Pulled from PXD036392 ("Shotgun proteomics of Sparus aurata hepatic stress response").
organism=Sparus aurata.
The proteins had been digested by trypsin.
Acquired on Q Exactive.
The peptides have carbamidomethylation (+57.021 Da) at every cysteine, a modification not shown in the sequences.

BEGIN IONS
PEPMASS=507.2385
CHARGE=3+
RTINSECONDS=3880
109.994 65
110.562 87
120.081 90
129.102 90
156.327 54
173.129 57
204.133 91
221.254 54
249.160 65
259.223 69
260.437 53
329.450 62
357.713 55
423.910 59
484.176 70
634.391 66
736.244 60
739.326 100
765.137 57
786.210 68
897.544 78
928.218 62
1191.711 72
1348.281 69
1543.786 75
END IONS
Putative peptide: SHDGSLLASADDFGK - toss-up
Observed mass: 1518.694 Da
Peak identities: 120.081 (imm(F)), 129.102 (y1-H2O), 204.133 (y2), 484.176 (b5), 739.326 (y7)